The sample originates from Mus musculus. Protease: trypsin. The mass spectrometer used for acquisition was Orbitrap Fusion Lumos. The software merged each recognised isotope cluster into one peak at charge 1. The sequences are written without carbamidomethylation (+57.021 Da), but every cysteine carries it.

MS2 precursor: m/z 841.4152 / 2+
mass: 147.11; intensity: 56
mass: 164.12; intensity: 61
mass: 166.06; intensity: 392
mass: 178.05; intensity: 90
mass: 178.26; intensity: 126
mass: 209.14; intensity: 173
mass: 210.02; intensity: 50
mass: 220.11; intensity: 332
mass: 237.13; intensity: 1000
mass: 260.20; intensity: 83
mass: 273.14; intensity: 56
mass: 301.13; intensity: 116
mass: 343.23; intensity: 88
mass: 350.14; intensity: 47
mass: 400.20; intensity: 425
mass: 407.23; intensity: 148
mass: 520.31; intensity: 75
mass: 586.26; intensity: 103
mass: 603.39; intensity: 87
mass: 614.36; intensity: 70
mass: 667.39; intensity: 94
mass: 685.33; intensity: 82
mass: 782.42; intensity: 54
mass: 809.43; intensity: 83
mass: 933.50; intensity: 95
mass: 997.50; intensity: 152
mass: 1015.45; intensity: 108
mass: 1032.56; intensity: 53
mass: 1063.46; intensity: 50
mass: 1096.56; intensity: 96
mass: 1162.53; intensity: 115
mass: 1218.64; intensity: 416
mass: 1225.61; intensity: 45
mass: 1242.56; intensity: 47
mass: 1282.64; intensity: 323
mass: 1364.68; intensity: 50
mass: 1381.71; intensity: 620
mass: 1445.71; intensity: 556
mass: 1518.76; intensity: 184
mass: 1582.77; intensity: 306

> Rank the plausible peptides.
VHYGEVTNDFIM(+15.99)LK - 99%

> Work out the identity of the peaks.
m/z 147.11: y1
m/z 209.14: a2
m/z 237.13: b2
m/z 260.20: y2
m/z 273.14: internal HY-CO
m/z 301.13: internal HY
m/z 343.23: y3-CH4SO
m/z 350.14: internal YGE
m/z 400.20: b3
m/z 407.23: y3
m/z 520.31: y4
m/z 586.26: b5
m/z 603.39: y5-CH4SO
m/z 667.39: y5
m/z 685.33: b6
m/z 782.42: y6
m/z 809.43: prec-CH4SO^2
m/z 933.50: y8-CH4SO
m/z 997.50: y8
m/z 1015.45: b9
m/z 1096.56: y9
m/z 1162.53: b10
m/z 1218.64: y11-CH4SO
m/z 1225.61: y10
m/z 1282.64: y11
m/z 1381.71: y12-CH4SO
m/z 1445.71: y12
m/z 1518.76: y13-CH4SO
m/z 1582.77: y13